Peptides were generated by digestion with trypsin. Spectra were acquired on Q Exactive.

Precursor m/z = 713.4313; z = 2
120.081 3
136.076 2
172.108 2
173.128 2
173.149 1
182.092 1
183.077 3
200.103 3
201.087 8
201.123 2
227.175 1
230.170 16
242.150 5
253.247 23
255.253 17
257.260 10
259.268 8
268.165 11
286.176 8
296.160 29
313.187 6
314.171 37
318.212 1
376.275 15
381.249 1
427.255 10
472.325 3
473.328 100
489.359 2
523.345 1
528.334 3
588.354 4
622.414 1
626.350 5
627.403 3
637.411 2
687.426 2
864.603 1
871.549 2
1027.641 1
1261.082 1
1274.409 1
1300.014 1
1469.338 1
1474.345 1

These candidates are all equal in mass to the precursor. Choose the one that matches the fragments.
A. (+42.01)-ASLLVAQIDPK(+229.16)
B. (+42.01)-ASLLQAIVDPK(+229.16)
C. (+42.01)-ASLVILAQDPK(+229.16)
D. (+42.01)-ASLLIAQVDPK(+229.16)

(+42.01)-ASLLQAIVDPK(+229.16), candidate B.

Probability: 99%
Peak labels:
  172.108 internal QA-28
  173.128 internal SL-28
  183.077 b2-18
  200.103 internal QA
  201.087 b2
  201.123 internal SL
  227.175 internal LL
  230.170 intact tag
  242.150 internal LQ
  286.176 a3
  296.160 b3-18
  313.187 internal LQA
  314.171 b3
  376.275 y1
  427.255 b4
  473.328 y2
  588.354 y3
  626.350 b6
  687.426 y4
  871.549 y6